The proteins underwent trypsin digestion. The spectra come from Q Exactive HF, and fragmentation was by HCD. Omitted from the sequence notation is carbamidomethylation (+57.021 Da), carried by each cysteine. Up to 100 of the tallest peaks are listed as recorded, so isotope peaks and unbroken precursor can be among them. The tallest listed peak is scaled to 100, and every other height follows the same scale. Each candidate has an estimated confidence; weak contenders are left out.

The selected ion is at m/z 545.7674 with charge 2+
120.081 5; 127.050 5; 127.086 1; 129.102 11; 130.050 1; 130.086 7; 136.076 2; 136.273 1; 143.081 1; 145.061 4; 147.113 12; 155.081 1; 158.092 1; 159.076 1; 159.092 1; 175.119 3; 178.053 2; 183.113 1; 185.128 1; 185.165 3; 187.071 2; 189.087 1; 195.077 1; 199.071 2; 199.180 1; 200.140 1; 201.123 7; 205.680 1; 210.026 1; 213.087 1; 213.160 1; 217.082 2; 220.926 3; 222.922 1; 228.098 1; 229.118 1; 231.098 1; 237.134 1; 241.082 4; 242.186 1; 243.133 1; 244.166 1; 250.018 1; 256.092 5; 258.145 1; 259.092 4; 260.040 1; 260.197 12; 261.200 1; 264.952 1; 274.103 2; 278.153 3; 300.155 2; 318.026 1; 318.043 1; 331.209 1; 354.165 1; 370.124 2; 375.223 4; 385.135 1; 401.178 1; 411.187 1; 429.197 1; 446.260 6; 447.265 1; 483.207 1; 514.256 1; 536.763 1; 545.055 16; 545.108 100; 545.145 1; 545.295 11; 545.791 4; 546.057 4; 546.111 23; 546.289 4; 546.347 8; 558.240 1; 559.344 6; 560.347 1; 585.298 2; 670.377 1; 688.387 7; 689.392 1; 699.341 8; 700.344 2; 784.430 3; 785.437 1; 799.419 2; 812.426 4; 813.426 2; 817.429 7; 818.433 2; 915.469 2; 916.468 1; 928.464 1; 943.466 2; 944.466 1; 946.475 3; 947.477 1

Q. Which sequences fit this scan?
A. GSEEELADIK
Probability: 0.99
Other candidates: none

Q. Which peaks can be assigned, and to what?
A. y1 (147.113), y2 (260.197), y3 (375.223), y4 (446.260), y5 (559.344), y6 (688.387), y7 (817.429), y8 (946.475), b2 (145.061), b3 (274.103), y1-H2O (129.102), y1-NH3 (130.086), y2-H2O (242.186), y6-H2O (670.377), y7-H2O (799.419), y8-H2O (928.464), b2-H2O (127.050), b3-H2O (256.092), b4-H2O (385.135), prec-H2O++ (536.763), internal LAD (300.155), internal ELAD (429.197), y2 isotope (261.200), y4 isotope (447.265), y5 isotope (560.347), y6 isotope (689.392), y7 isotope (818.433), y8 isotope (947.477)
Probable co-eluting peptide: REDLANLMK (2+, m/z 545.29): y2 (278.153), b3 (401.178), b5 (585.298), b6 (699.341), b7 (812.426), b8 (943.466)